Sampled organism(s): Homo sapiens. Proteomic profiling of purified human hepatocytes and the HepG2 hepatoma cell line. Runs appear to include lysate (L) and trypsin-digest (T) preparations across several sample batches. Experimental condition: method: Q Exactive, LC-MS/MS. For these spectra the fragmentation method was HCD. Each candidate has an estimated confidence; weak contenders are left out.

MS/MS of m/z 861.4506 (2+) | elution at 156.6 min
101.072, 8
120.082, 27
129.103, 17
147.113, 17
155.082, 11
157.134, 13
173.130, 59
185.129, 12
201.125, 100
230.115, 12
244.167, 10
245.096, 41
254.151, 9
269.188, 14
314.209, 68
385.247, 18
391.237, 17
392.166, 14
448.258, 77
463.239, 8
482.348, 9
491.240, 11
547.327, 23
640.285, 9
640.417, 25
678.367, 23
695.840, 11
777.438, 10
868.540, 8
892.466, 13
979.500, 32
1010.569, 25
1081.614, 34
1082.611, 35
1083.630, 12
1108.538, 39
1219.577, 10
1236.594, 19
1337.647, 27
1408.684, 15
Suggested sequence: SLLATQESDVMVGPFK [99%]
Modifications: none
Elemental formula: C76H124N18O25S
Matched intensity: 73%
Bond coverage: 13 of 15
Residues the ladder does not order: S1-L2, P14-F15
Labelled peaks:
101.072, 8 Imm-Q
120.082, 27 Imm-F
129.103, 17 y1-18
147.113, 17 y1
155.082, 11 internal-GP
157.134, 13 internal-LA-28
173.130, 59 a2
185.129, 12 internal-LA
201.125, 100 b2
230.115, 12 internal-TQ
244.167, 10 ?
245.096, 41 ?
254.151, 9 internal-VGP
269.188, 14 ?
314.209, 68 b3
385.247, 18 b4
391.237, 17 y3
392.166, 14 ?
448.258, 77 y4
463.239, 8 ?
482.348, 9 ?
491.240, 11 ?
547.327, 23 y5
640.285, 9 ?
640.417, 25 ?
678.367, 23 y6
695.840, 11 y13-18^2+
777.438, 10 y7
868.540, 8 ?
892.466, 13 y8
979.500, 32 y9
1010.569, 25 ?
1081.614, 34 ?
1082.611, 35 ?
1083.630, 12 ?
1108.538, 39 y10
1219.577, 10 y11-17
1236.594, 19 y11
1337.647, 27 y12
1408.684, 15 y13